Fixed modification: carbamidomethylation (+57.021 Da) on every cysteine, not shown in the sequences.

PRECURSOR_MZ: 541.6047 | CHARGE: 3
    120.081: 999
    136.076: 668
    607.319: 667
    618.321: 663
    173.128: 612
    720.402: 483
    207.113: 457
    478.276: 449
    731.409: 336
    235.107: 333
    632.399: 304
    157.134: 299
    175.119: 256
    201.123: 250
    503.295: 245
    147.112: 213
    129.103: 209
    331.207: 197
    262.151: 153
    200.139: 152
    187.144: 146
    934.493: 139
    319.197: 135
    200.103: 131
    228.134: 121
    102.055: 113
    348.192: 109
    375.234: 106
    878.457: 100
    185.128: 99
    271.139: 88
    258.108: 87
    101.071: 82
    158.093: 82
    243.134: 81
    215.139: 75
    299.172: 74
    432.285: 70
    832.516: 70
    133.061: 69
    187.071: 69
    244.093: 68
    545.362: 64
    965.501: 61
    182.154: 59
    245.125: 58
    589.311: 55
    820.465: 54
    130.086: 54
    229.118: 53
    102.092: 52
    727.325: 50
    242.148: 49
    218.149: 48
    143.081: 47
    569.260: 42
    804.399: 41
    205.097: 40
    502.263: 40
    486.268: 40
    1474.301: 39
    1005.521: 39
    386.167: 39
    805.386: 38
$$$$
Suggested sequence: TVEGEAASFLDQISR, probability 99%
Chemical formula: C69H111N19O26
Monoisotopic mass: 1621.7948 Da
Intensity explained: 39%
Protein's organism: Danio rerio
Precursor neutral mass: 1621.792 Da
Residues the ladder does not order: T1-V2, E3-A7, S8-F9
Fragment assignments:
imm Q	101.071
imm E	102.055
imm F	120.081
y1-NH3	158.093
a2	173.128
y1	175.119
b2	201.123
y2-NH3	245.125
int GEA	258.108
y2	262.151
int SFL	348.192
y3	375.234
y4-NH3	486.268
y4	503.295
b6-H2O	569.260
y5	618.321
b8-H2O	727.325
y6	731.409
y8	965.501

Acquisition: Source organism: Danio rerio. Recorded for this sample: material: larval heads. For digestion, trypsin was used. The data come from Q Exactive. Fragment peaks have been charge-reduced to 1+ wherever their charge could be determined.